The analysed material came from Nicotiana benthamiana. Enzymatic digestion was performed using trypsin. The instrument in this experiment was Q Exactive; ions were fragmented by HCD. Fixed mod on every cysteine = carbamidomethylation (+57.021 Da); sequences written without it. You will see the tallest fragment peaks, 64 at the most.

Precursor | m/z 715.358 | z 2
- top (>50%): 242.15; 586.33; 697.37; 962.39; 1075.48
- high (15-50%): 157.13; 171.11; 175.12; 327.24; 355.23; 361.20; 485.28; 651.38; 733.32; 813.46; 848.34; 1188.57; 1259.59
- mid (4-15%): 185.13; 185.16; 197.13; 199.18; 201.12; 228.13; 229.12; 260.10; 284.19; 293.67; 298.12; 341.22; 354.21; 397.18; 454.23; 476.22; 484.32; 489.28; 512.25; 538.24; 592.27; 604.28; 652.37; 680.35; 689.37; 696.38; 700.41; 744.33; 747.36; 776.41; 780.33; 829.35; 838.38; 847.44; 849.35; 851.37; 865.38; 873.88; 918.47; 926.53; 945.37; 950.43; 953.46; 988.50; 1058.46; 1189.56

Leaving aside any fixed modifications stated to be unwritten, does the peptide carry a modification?
No, none.

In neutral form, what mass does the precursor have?
The value is 1428.701 Da, the product of (m/z − 1.00728) and 2.

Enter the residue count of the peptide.
It has 12 residues.

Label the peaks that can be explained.
y8+ 1075.48
y7+ 962.39
b3+ 242.15
b2+ 171.11
y2+ 361.20
y1+ 175.12
y10+ 1259.59
y5+ 733.32
y9+ 1188.57
b4+ 355.23
internal-AI-CO 157.13
a4+ 327.24
internal-AI 185.13
internal-LN 228.13
y7-NH3+ 945.37
y4+ 604.28
internal-VAI 284.19
y3+ 476.22
y8-NH3+ 1058.46
internal-ILN 341.22
y8++ 538.24

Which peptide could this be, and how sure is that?
AVAILNDEQDWR
P(correct): 0.99
Lower-ranked matches: none

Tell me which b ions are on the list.
b2, b3 and b4.

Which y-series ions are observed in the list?
y1, y2, y3, y4, y5, y7, y8, y9 and y10.